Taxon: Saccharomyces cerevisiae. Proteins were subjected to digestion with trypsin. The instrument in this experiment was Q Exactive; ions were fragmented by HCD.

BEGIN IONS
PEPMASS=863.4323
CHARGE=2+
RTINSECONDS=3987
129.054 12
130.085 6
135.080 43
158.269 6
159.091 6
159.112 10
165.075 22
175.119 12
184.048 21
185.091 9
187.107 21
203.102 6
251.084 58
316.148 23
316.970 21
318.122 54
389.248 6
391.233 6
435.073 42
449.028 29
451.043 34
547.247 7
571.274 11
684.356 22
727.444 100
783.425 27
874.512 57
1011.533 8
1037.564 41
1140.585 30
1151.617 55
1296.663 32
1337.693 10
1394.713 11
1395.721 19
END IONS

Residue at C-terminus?
Arginine, written R.

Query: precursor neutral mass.
1724.850 Da, where the mass equals 2 times (m/z − 1.00728).

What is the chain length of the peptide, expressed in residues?
14 amino acid residues.

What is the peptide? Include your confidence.
TTEGWNYFPIQTLR
Probability correct: 99%

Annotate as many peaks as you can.
175.119 -> y1, 389.248 -> y3, 727.444 -> y6, 874.512 -> y7, 1037.564 -> y8, 1151.617 -> y9, 1337.693 -> y10, 1394.713 -> y11, 203.102 -> b2, 185.091 -> b2-H2O, 159.091 -> imm W, 1395.721 -> y11 13C

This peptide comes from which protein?
N-alpha-acetyltransferase 35, NatC auxiliary subunit (MAK10, Q02197), residues 713 to 726.

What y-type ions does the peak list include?
y1, y3, y6, y7, y8, y9, y10 and y11.

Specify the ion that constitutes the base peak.
m/z 727.444 corresponds to y6, i.e. the last 6 residues (PIQTLR), charge 1+.

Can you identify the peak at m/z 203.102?
The ion at m/z 203.102 is b2, corresponding to the first 2 residues (TT), charge 1+.